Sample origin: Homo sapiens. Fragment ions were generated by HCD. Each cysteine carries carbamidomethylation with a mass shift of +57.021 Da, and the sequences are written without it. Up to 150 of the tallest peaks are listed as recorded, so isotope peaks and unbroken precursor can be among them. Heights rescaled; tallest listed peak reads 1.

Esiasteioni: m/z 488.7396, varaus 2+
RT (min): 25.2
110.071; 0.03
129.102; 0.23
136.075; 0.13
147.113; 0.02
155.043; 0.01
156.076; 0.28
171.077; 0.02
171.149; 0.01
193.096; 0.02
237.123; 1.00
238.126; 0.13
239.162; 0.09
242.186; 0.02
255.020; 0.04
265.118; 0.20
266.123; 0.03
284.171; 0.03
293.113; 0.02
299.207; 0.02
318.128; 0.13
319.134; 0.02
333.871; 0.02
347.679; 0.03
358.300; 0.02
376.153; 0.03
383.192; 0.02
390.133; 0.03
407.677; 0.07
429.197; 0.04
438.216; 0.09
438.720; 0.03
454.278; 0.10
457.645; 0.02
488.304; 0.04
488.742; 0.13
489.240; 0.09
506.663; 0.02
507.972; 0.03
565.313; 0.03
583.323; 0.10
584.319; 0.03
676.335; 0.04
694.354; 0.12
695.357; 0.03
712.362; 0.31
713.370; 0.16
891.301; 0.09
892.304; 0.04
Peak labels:
156.076 y1 +H
284.171 y2 +K
454.278 y4 +GL
583.323 y5 +E
712.362 y6 +E
438.216 y7^2+ +Y
265.118 b2 +TY
565.313 y5-H2O
694.354 y6-H2O
347.679 y6-H2O^2+
376.153 b3-H2O
237.123 a2
488.742 prec^2+
242.186 int(LK)
293.113 int(YE)
299.207 int(GLK)
429.197 int(EEGL)
110.071 immonium H
136.075 immonium Y
238.126 a2 M+1
266.123 b2 M+1
438.720 y7^2+ M+1
489.240 prec^2+ M+1
695.357 y6-H2O M+1
713.370 y6 M+1
Peptide call: TYEEGLKH (confidence 99%)
Formula: C43H65N11O15; Monoisotopic mass: 975.4662 Da; Precursor error: -1.5 ppm; Share of listed intensity explained: 75%; Bond coverage: 6 of 7; Organism: Homo sapiens; Observed mass: 975.465 Da; Order taken from the database: G5-L6